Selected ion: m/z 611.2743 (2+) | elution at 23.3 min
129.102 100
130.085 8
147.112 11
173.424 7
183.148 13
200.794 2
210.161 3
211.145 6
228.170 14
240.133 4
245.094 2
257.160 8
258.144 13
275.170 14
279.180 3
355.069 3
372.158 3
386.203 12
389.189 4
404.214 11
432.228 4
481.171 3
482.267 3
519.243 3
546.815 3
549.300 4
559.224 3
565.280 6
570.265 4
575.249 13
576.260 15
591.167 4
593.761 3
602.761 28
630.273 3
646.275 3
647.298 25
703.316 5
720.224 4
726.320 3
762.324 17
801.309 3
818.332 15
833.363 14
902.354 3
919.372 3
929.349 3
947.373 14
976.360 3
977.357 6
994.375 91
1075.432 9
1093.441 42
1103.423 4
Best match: KVMDQNDEDK (90%)
Molecular formula: C48H80N14O21S
Observed mass: 1220.534 Da
Residues the ladder does not order: M3-D9
Labelled peaks: 129.10 = y1-H2O, 994.38 = y8, 1093.44 = y9, 602.76 = prec-NH3++, 228.17 = b2, 147.11 = y1, 1075.43 = b9, 130.09 = y1-NH3, 977.36 = y8-NH3, 211.15 = b2-NH3, 976.36 = y8-H2O, 210.16 = b2-H2O

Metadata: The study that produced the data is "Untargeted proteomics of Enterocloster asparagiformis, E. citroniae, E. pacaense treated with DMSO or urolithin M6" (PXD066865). Experimental condition: material: cell lysate; treatment: vehicle (DMSO); time: 4 h. Peptides were produced with trypsin as the protease. Spectra were acquired on Orbitrap Fusion.